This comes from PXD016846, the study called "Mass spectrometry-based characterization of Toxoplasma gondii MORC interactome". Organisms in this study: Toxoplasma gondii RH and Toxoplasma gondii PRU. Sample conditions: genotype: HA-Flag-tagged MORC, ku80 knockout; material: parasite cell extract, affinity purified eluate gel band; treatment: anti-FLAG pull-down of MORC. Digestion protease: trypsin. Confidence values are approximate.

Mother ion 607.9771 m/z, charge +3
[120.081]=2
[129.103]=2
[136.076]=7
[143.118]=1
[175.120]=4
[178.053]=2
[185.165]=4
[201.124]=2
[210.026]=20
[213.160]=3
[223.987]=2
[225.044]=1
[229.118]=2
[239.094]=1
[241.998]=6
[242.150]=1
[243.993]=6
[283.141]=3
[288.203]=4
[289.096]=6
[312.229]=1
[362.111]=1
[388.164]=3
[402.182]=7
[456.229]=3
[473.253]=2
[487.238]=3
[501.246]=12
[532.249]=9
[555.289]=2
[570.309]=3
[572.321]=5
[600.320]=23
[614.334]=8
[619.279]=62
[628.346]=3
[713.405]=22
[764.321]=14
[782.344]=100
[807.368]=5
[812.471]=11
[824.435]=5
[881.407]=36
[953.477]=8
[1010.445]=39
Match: VIVC[Carbamidomethyl]GALVEVYSNNER
Estimated confidence: very high, 99%
PTMs: carbamidomethylation on C4
Chemical formula: C78H128N22O26S
Calculated mass: 1820.9091 Da
Matched intensity: 74%
Source protein: Uncharacterized protein (BN1205_031080, B9QN82)
Protein positions: 406-421
Organism: Toxoplasma gondii
Peak annotations:
immonium Y: 136.08
y1: 175.12
a2: 185.17
internal VE-CO: 201.12
b2: 213.16
internal VE: 229.12
internal GAL: 242.15
internal C[Carbamidomethyl]GA: 289.10
b3: 312.23
internal VC[Carbamidomethyl]GA: 388.16
internal C[Carbamidomethyl]GAL: 402.18
y4: 532.25
a6: 572.32
b6: 600.32
y5: 619.28
b7: 713.41
y6: 782.34
b8: 812.47
y7: 881.41
y8: 1010.45